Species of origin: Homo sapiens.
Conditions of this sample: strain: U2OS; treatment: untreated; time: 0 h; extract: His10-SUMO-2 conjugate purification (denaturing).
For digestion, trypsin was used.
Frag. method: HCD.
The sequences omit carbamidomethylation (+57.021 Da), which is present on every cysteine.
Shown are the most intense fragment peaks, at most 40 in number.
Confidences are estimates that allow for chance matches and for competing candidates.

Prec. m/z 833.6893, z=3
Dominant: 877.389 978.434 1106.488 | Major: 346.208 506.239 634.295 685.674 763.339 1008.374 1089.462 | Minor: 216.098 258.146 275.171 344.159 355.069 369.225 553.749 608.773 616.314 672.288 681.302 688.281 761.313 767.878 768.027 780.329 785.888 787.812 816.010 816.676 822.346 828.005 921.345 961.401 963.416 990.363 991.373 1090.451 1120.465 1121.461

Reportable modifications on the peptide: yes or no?
Affirmative: carbamylation on the N-terminus.

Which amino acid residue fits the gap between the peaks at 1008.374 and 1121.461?
Measured gap 113.087 versus residue mass 113.084: a match to leucine or isoleucine (L/I).

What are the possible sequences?
(carb)-DTTSDKDDSLGSQQTNEQCAQK (very high)

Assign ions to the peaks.
216.098 SQ internal; 258.146 y2-NH3; 275.171 y2; 344.159 SQQ internal; 346.208 y3; 506.239 y4; 553.749 y9 2+; 608.773 y10-H2O 2+; 634.295 y5; 681.302 y12-NH3 2+; 688.281 b13-H2O 2+; 761.313 b14 2+; 763.339 y6; 828.005 precursor-NH3 3+; 877.389 y7; 921.345 b8; 961.401 y8-NH3; 978.434 y8; 990.363 b9-H2O; 991.373 b9-H2O M+1; 1008.374 b9; 1089.462 y9-NH3; 1106.488 y9; 1121.461 b10

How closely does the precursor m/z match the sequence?
The m/z calculates to 833.6894, so the error is -0.1 ppm.

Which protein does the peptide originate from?
Nuclear autoantigen Sp-100 (SP100, P23497), residues 220 to 241.

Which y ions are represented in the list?
y2, y3, y4, y5, y6, y7, y8 and y9.